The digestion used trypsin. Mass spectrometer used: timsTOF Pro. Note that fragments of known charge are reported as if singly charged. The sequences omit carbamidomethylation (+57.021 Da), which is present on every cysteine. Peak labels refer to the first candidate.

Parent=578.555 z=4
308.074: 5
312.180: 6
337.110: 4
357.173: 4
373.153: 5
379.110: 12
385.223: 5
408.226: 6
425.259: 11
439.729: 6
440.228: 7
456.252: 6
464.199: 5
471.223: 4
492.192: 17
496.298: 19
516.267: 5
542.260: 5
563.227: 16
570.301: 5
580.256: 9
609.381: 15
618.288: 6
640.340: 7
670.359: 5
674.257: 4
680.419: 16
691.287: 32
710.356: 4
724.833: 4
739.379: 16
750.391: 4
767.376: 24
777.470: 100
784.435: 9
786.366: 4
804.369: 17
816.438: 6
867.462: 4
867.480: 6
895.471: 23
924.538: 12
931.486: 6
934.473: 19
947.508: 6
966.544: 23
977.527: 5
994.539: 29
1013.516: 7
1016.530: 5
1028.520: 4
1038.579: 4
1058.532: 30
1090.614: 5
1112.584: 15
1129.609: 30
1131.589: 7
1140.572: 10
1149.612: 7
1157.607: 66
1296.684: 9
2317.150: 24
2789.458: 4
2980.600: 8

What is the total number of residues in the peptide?
Peptide length = 20 residues.

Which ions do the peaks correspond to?
312.180 -> y2 | 425.259 -> y3 | 496.298 -> y4 | 609.381 -> y5 | 680.419 -> y6 | 777.470 -> y7 | 924.538 -> y8 | 1038.579 -> y9 | 308.074 -> b2 | 379.110 -> b3 | 492.192 -> b4 | 563.227 -> b5 | 691.287 -> b6 | 804.369 -> b7 | 1016.530 -> b9 | 1149.612 -> y10-NH3 | 674.257 -> b6-NH3 | 786.366 -> b7-H2O | 464.199 -> a4 | 357.173 -> int VEQ

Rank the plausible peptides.
CM(ox)ALAQLLVEQNFPAIAIHR (prob. 99%)

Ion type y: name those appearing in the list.
y2, y3, y4, y5, y6, y7, y8 and y9.

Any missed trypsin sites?
No, none.